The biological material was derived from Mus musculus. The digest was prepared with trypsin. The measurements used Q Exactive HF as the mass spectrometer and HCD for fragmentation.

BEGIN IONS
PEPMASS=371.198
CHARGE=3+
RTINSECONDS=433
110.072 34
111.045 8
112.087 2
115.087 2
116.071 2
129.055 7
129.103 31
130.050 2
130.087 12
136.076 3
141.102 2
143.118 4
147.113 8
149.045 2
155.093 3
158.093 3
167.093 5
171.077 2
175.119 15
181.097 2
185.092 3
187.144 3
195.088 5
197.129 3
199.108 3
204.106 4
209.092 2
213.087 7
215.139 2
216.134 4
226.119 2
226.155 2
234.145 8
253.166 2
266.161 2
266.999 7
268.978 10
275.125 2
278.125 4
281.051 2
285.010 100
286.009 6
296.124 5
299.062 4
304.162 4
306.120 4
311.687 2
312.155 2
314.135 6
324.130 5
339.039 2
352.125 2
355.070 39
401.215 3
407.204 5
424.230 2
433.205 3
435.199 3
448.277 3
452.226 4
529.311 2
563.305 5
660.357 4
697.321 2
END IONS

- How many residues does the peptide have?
  10 residues.

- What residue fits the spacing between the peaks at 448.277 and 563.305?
  The gap is 115.028, which matches aspartate (D), residue mass 115.027.

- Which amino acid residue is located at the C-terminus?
  Lysine [K].

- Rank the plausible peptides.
  KEGHPDTLSK
Certainty: 0.99

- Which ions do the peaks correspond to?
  {"110.072": "imm(H)", "129.103": "y1-H2O", "130.087": "y1-NH3", "147.113": "y1", "216.134": "y2-H2O", "234.145": "y2", "424.230": "a4", "435.199": "b4-NH3", "448.277": "y4", "452.226": "b4", "563.305": "y5", "660.357": "y6"}

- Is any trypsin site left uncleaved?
  The peptide has 1, after K1.

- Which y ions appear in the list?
  y1, y2, y4, y5 and y6.

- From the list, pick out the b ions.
  b4.

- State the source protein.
  Protein S100-A9 (S100a9, P31725), residues 26 to 35.